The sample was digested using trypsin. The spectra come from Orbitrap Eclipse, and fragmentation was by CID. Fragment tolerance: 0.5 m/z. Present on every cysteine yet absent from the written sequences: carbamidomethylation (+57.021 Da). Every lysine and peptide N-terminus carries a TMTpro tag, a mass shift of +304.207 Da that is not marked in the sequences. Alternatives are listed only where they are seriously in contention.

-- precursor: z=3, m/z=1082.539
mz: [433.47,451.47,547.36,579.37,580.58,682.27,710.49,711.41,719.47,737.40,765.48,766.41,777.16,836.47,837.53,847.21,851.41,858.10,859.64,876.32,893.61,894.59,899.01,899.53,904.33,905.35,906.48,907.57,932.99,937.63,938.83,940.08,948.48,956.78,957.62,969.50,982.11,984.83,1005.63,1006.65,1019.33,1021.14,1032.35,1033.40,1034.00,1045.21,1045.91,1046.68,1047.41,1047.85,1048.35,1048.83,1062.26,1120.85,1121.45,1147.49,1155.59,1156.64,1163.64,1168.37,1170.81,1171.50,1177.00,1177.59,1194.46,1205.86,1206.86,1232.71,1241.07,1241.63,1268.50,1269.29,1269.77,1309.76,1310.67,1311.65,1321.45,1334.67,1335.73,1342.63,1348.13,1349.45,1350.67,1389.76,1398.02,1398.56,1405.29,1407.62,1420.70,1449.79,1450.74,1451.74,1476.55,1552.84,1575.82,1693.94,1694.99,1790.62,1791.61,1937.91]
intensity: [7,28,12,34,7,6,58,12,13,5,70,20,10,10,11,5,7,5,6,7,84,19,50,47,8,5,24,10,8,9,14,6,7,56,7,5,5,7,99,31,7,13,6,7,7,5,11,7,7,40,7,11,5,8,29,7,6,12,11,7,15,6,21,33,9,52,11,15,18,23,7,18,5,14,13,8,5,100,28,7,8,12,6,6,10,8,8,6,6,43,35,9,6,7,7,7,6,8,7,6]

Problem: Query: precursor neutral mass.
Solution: 3244.595 Da [(m/z − 1.00728) × 3].

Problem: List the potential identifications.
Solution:
#1 QNYPVVSIEDPFDQDDWGAWQK | 0.99

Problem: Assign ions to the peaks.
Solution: 451.47: y1 | 547.36: b2 | 579.37: y2 | 710.49: b3 | 711.41: b3 isotope | 719.47: y9++ | 765.48: y3 | 766.41: y3 isotope | 777.16: y10++ | 836.47: y4 | 893.61: y5 | 894.59: y5 isotope | 899.01: y12++ | 906.48: b5 | 907.57: b5 isotope | 956.78: y13++ | 1005.63: b6 | 1006.65: b6 isotope | 1021.14: y14++ | 1121.45: y16++ | 1170.81: y17++ | 1177.00: b17++ | 1194.46: y7 | 1205.86: b18++ or b8 | 1241.07: b19++ | 1309.76: y8 | 1310.67: y8 isotope | 1398.02: b21++ or y21-H2O++ | 1420.70: y9-NH3 | 1449.79: b10 | 1450.74: b10 isotope | 1552.84: y10 | 1693.94: b12 | 1694.99: b12 isotope